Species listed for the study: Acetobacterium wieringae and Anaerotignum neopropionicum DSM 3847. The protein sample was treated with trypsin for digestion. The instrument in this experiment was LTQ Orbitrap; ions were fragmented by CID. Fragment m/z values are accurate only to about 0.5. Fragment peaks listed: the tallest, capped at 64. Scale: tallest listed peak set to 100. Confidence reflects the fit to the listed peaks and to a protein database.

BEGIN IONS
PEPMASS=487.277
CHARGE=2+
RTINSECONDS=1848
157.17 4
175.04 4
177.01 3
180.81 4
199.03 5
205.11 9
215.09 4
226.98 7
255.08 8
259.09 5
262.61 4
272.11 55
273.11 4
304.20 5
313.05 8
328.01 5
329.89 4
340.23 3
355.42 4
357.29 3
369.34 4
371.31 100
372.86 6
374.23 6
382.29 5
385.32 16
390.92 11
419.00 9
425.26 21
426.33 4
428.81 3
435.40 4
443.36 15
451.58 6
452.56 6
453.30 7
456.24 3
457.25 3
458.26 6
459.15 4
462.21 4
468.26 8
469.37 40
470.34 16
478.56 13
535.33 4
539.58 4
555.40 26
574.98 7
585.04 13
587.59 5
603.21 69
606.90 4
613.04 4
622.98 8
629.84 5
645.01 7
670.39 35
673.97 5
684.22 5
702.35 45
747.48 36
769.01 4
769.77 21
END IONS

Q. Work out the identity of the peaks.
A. 175.04 is y1, 177.01 is a2, 205.11 is b2, 255.08 is y2-17, 272.11 is y2, 304.20 is b3, 371.31 is y3, 385.32 is y7^2, 419.00 is b4, 478.56 is prec-18^2, 555.40 is y5, 603.21 is b6, 670.39 is y6, 702.35 is b7

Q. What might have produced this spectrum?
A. GFVDAIVPR
Confidence: high

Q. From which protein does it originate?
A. Acetyl-coenzyme A carboxylase carboxyl transferase subunit beta (accD, A0A1F2PFQ0, Acetobacterium wieringae), residues 261 to 269.

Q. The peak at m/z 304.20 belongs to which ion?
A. m/z 304.20 is due to b3, that is, the first 3 residues (GFV), charge 1+.

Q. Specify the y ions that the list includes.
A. y1, y2, y3, y5, y6 and y7.

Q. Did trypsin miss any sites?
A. Count: 0.